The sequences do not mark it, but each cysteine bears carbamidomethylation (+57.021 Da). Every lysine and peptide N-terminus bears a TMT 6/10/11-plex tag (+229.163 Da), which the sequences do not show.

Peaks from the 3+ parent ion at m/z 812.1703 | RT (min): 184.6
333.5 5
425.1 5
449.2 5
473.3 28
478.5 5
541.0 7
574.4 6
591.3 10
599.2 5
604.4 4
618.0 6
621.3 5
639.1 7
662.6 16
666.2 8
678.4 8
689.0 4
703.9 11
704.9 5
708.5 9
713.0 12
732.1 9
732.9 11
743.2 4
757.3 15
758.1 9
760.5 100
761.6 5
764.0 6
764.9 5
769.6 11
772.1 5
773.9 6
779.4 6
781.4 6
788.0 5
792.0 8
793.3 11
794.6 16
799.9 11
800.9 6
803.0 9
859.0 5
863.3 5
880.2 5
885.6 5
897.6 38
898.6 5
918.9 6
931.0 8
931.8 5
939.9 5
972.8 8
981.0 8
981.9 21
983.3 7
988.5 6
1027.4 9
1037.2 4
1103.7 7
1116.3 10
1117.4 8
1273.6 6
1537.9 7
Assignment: SLLPEIVAEAATLPILTPK
ID confidence: high, 90%
Other candidates: none
Elemental formula: C108[13C]8H198N22[15N]2O31; Monoisotopic mass: 2433.4864 Da; Cleavages seen: 6 of 18; Source protein: Rab-GAP TBC domain-containing protein (PAPYR_7692, A0ABQ8UEV7); Protein positions: 282-300; Measured neutral mass: 2433.489 Da; Residues whose order the peaks leave open: S1-E9, P14-L16, P18-K19
Peak assignments: 760.5 is b(13)-H2O++, 897.6 is y(6)+, 473.3 is y(2)+, 981.9 is b(17)++ or b(7)+, 662.6 is b(11)++, 713.0 is b(12)++, 769.6 is b(5)+ or b(13)++, 703.9 is b(12)-H2O++, 591.3 is b(9)++, 931.0 is b(16)++, 1537.9 is b(13)+, 574.4 is y(3)+, 618.0 is b(10)-H2O++, 898.6 is y(6)+ 13C

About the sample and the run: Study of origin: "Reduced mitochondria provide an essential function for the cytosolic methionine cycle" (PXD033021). Source species: Paratrimastix pyriformis. Experimental condition: material: cells; tmt channels: differential centrifugation subcellular fractions (LOPIT). Digested with trypsin. Peptides were fragmented with CID and the spectra were recorded on Orbitrap Fusion. The fragment scans are low resolution (about ±0.5 m/z).